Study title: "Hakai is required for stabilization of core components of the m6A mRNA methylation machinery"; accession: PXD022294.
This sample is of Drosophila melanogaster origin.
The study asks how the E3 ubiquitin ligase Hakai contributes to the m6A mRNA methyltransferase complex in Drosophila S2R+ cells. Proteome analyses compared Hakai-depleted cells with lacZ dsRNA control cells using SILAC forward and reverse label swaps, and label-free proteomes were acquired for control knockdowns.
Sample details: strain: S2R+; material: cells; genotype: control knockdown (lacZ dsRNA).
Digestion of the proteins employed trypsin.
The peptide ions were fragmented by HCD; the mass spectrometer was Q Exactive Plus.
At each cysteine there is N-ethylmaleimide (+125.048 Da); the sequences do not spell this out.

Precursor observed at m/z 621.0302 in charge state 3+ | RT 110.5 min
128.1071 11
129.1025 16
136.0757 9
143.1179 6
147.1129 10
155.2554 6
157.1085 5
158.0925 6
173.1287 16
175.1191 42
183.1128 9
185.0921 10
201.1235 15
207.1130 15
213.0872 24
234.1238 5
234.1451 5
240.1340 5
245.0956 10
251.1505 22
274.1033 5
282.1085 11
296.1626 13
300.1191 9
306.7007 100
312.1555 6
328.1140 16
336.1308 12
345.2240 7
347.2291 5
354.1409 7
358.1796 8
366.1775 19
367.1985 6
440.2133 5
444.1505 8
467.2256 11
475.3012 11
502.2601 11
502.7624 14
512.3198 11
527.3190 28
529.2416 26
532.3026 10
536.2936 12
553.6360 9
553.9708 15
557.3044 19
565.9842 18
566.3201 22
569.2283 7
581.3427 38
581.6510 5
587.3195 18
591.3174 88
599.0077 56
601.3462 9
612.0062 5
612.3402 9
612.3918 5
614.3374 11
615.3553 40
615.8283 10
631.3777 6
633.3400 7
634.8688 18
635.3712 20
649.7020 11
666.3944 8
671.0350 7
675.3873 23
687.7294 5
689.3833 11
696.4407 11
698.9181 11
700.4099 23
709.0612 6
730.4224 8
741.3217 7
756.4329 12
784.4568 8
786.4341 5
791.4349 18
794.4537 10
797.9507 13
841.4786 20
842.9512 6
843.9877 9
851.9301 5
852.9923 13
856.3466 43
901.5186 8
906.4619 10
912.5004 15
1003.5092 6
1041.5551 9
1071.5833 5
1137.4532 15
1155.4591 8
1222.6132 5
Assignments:
157.1085: y1-18
158.0925: y1-17
175.1191: y1
475.3012: b8^2+
512.3198: b4
581.3427: b10^2+
601.3462: y5
615.3553: precursor-17^3+
666.3944: b12^2+
675.3873: y12^2+
696.4407: b6
700.4099: y6
730.4224: b13^2+
794.4537: b14^2+
843.9877: b15^2+
852.9923: y15^2+
Call: RLLELAPRPDVAQQVR (firm, 99%)
PTMs: none; Elemental formula: C81H141N27O23; Theoretical neutral mass: 1860.0694 Da; Error: -0.3 ppm; Matched intensity: 19%; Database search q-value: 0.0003; From protein: Coatomer subunit alpha (alphaCOP, O77285); Protein positions: 1137-1152
Further peaks fit a co-eluting peptide: IHDYPDDPDSIPM[+15.9949]ISK, 3+, precursor 620.29. Ions: y1 147.1129, y2 234.1451, b2 251.1505, y3 347.2291, b3 366.1775, b4 529.2416, y5 591.3174, b6 741.3217, y7 791.4349, b7 856.3466, y8 906.4619, y9 1003.5092, b10 1155.4591